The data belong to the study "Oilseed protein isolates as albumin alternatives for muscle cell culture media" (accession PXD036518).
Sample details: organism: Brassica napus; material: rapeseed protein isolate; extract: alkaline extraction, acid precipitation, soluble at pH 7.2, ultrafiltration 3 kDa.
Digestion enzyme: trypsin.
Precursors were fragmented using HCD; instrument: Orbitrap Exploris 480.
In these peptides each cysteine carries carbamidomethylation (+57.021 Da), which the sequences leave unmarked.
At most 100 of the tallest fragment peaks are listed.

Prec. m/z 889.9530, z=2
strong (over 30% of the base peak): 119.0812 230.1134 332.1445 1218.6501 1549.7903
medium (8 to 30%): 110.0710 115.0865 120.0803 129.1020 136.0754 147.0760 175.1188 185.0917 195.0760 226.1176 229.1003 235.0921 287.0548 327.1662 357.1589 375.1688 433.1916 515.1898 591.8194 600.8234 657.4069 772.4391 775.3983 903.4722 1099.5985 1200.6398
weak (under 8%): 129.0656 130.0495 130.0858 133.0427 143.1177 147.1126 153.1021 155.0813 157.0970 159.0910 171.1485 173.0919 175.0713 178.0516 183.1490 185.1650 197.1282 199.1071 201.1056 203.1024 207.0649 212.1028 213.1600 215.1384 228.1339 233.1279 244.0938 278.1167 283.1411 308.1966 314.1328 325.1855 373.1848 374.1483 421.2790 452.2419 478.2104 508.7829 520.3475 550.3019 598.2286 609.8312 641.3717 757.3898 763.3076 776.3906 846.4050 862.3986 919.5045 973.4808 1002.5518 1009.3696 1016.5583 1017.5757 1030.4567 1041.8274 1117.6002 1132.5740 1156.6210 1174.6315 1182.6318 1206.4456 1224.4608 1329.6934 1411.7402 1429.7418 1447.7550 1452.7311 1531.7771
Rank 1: TQPPLIVHDMLTTPSE
Confidence in the match: 90%
Modifications: none; Mass error: -0.3 ppm; Matched intensity: 36%; Bond coverage: 7 of 15; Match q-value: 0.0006; Neutral mass: 1777.891 Da; Termini: one end was not made by the enzyme; Order not fixed by the main ion series: T1-Q2, P4-V7, H8-M10, L11-T12, S15-E16
Annotated peaks: 110.0710 imm. H; 130.0495 y1-H2O; 212.1028 b2-H2O; 230.1134 b2; 235.0921 y2; 308.1966 int(PPL); 314.1328 y3-H2O; 327.1662 b3; 332.1445 y3; 421.2790 int(PPLI); 433.1916 y4; 520.3475 int(PPLIV); 657.4069 int(PPLIVH); 775.3983 y14++; 1030.4567 y9; 1132.5740 b10; 1329.6934 b12-NH3; 1429.7418 b13-H2O; 1447.7550 b13; 1452.7311 y13; 1531.7771 y14-H2O; 1549.7903 y14